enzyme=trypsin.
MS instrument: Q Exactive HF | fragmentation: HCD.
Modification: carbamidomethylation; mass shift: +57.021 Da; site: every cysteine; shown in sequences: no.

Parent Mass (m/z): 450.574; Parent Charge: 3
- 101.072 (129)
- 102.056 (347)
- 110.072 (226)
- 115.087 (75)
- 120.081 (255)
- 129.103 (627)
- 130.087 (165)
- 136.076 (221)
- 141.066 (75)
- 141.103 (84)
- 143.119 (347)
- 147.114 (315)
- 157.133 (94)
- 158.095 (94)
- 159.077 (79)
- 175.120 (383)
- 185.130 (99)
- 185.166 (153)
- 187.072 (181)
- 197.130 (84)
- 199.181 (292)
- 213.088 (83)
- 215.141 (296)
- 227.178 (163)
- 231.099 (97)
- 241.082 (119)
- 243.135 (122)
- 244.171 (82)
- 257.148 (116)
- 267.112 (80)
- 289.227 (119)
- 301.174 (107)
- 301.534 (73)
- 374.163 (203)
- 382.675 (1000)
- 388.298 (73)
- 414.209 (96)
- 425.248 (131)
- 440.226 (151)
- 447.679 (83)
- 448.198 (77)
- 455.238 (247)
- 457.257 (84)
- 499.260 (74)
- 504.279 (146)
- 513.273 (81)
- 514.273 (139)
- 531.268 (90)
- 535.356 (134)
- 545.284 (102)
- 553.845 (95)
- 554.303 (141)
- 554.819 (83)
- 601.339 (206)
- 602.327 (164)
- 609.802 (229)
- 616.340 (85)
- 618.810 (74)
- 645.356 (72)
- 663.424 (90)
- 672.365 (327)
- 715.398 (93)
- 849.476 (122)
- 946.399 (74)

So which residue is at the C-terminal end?
Lysine [K].

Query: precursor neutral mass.
Computed: 1348.700 Da. Method: (m/z − 1.00728) × 3.

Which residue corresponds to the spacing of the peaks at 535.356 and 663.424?
Gap: 128.068 | Match: glutamine (Q) | Residue mass: 128.059

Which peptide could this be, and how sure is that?
  LEEEGEQFVK[+14.0157]K | 90%

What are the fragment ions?
101.07  imm. Q
102.06  imm. E
120.08  imm. F
129.10  y(1)-H2O
130.09  y(1)-NH3
147.11  y(1)
215.14  a(2)
243.14  b(2)
289.23  y(2)
388.30  y(3)
425.25  y(7)++
535.36  y(4)
545.28  y(9)-H2O++
609.80  y(10)-H2O++
618.81  y(10)++
663.42  y(5)
849.48  y(7)

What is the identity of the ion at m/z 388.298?
m/z: 388.298 | Ion: y(3) | Description: the last 3 residues (VKK), charge 1+